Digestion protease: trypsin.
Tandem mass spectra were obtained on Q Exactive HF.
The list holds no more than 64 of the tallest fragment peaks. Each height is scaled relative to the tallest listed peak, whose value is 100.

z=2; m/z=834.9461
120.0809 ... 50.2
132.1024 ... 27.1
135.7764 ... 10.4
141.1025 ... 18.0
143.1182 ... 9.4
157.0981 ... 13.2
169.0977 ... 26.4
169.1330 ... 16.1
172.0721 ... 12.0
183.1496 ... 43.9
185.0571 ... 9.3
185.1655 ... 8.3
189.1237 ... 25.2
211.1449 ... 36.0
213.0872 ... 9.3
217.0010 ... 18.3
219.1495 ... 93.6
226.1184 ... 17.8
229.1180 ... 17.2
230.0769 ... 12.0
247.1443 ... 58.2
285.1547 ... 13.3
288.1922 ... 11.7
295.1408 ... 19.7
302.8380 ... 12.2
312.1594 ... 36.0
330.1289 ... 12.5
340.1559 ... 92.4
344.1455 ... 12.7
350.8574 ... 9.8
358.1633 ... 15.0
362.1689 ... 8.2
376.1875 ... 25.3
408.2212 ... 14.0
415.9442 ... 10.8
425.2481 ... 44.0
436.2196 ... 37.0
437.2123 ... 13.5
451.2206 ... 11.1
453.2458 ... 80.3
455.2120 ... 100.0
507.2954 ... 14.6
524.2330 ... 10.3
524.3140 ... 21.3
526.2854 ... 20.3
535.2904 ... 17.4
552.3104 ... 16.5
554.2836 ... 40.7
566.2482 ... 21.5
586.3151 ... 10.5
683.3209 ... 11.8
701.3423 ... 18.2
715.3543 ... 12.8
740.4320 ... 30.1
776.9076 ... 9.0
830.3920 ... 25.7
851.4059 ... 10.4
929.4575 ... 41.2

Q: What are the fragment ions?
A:
120.08	F immonium
132.10	y1
189.12	y2
219.15	a2
226.12	internal-PAG
247.14	b2
285.15	internal-GNI
288.19	y3
344.15	internal-EDV
358.16	internal-IED
376.19	b3
453.25	internal-PAGNI
455.21	internal-PIED
552.31	internal-PAGNIV
554.28	internal-PIEDV
740.43	y8
830.39	b7
929.46	b8

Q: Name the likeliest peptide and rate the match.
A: FVEPIEDVPAGNIVGL
ID confidence: 99%

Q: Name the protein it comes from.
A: Elongation factor 2 (CAN33_007575, A0A505I712, Aspergillus niger), residues 488 to 503 (not unique: other genes encoding it, 7).